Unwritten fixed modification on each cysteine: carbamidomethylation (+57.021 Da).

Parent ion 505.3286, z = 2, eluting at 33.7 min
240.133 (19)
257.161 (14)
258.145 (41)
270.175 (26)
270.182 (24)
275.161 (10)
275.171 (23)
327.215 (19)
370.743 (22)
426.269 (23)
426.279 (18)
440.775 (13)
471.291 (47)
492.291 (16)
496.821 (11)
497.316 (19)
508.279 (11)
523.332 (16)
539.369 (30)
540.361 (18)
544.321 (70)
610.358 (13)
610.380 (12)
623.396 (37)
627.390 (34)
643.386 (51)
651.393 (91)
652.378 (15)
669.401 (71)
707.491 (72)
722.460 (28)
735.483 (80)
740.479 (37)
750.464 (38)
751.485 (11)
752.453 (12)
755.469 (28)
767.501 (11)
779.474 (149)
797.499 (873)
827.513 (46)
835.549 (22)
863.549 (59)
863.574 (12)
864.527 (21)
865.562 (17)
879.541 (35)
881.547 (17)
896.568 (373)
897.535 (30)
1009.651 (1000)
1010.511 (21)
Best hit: IVGIRPVQK (firm, 99%)
Mods: none
Elemental formula: C46H84N14O11
Explained intensity: 74%
Bonds covered: 7 of 8
Organism: Caulobacter vibrioides
Measured neutral mass: 1008.643 Da
Termini: one end was not made by the enzyme
Stretches of unproven order: P6-V7
Peaks accounted for:
240.133 (19) = ?
257.161 (14) = y2-H2O
258.145 (41) = y2-NH3
270.175 (26) = ?
270.182 (24) = b3
275.161 (10) = ?
275.171 (23) = y2
327.215 (19) = GIR internal
370.743 (22) = y6^2+
426.269 (23) = ?
426.279 (18) = ?
440.775 (13) = ?
471.291 (47) = y4
492.291 (16) = ?
496.821 (11) = precursor-NH3^2+
497.316 (19) = ?
508.279 (11) = ?
523.332 (16) = ?
539.369 (30) = b5
540.361 (18) = ?
544.321 (70) = ?
610.358 (13) = y5-NH3
610.380 (12) = ?
623.396 (37) = ?
627.390 (34) = y5
643.386 (51) = ?
651.393 (91) = ?
652.378 (15) = ?
669.401 (71) = ?
707.491 (72) = a7
722.460 (28) = ?
735.483 (80) = b7
740.479 (37) = y6
750.464 (38) = ?
751.485 (11) = ?
752.453 (12) = ?
755.469 (28) = ?
767.501 (11) = ?
779.474 (149) = ?
797.499 (873) = y7
827.513 (46) = ?
835.549 (22) = a8
863.549 (59) = b8
863.574 (12) = ?
864.527 (21) = ?
865.562 (17) = ?
879.541 (35) = y8-NH3
881.547 (17) = ?
896.568 (373) = y8
897.535 (30) = ?
1009.651 (1000) = precursor
1010.511 (21) = ?

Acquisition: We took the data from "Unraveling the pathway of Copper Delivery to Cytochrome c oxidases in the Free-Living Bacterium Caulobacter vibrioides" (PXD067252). Taxon: Caulobacter vibrioides NA1000. The digestion used trypsin. Tandem mass spectra were obtained on timsTOF Pro.